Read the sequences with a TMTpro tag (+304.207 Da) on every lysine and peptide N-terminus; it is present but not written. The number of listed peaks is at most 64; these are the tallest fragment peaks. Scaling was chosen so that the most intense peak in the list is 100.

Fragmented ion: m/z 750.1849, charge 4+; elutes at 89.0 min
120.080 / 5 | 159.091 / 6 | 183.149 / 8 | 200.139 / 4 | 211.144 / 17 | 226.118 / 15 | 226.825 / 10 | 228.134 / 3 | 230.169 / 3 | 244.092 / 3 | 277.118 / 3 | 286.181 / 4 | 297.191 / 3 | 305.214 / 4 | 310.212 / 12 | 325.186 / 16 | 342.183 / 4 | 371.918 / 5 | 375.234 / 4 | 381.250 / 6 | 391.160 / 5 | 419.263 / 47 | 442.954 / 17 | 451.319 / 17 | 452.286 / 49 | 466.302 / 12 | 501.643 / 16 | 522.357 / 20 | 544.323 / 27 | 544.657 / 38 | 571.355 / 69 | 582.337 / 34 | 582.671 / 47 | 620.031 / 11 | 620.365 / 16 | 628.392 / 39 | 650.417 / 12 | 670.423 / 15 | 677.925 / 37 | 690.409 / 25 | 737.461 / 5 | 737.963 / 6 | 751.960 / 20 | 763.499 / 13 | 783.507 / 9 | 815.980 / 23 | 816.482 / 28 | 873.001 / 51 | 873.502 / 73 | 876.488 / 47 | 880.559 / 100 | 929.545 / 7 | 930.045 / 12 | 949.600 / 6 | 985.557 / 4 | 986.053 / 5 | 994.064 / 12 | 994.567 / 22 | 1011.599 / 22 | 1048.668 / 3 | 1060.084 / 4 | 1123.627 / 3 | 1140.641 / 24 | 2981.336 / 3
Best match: HKGPLNVFENIEMPLVPVLSR
Probability correct: 99%
Alternatives: -
Modified residues: only the fixed ones
Molecular formula: C125[13C]14H227N31[15N]4O35S
Monoisotopic mass: 2996.7131 Da
Precursor error: -0.9 ppm
Matched intensity: 78%
Backbone bonds with an ion: 13 of 20
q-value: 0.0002
Precursor neutral mass: 2996.710 Da
Assignments:
mz,ion
880.559,y8+
873.502,b10++ isotope
571.355,y5+
873.001,b10++
452.286,b7+++
419.263,b6+++
582.671,b10+++ isotope
628.392,b6++
544.657,b9+++ isotope
677.925,b7++
582.337,b10+++
816.482,b9++ isotope
544.323,b9+++
1140.641,y10+
815.980,b9++
994.567,y9-NH3+
1011.599,y9+
211.144,internal PL
620.365,b11+++ isotope
325.186,internal PLN
670.423,y6+
994.064,b12++
466.302,b3++
310.212,internal PLV
930.045,b11++ isotope
620.031,b11+++
783.507,y7+
183.149,internal PL-CO
929.545,b11++
381.250,b5+++
391.160,internal FEN
120.080,Imm-F
342.183,internal MPL
375.234,y3+
286.181,y5++
200.139,internal LN-CO
305.214,cleaved tag
277.118,internal FE
228.134,internal LN
244.092,internal EN
Probable co-eluting peptide: GNTLWPQVVSVLQAK [z=3] - y1+ 451.319, y2+ 522.357, y3+ 650.417, b4+ 690.409, y4+ 763.499, b5+ 876.488, y6+ 949.600, y7+ 1048.668

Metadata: Protein digestion was performed with trypsin. Acquired on Orbitrap Fusion Lumos.